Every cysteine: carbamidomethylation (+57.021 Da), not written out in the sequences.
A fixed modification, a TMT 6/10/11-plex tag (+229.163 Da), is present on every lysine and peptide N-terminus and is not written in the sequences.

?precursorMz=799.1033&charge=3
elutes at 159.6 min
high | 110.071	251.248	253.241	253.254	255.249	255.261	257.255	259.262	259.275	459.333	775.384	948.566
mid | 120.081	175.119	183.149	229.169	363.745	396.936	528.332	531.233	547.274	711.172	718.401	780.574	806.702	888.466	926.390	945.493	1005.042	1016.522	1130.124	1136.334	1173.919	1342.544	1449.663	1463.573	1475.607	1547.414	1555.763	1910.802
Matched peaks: 948.566 = y6+ | 547.274 = b3+ | 775.384 = b5+ | 888.466 = b6+ | 945.493 = b7+ | 1016.522 = b8+ | 120.081 = imm F
Candidate: EMGLDLGAGTSSVPINFTK (probable)
Calculated mass: 2394.2870 Da
Backbone bonds with an ion: 6 of 18
Protein: Glycerol-3-phosphate dehydrogenase (MGAL_10B063927, A0A8B6FJG6)
Position in protein: 703-721
Taxon: Mytilus galloprovincialis
Order not fixed by the main ion series: E1-G3, L4-D5, G9-V13, P14-K19

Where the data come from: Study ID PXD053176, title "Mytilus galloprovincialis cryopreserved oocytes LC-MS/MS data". The analysed material came from Mytilus galloprovincialis. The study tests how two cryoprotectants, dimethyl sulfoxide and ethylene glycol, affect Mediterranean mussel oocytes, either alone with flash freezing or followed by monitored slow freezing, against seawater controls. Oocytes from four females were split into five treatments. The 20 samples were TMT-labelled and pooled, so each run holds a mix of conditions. The sample: material: oocytes; multiplexed conditions: seawater control, DMSO 1.5 M, ethylene glycol 1.5 M, each cryoprotectant with flash freezing or monitored slow freezing; fraction: 6. The protease used was trypsin. Instrument: LTQ Orbitrap Elite.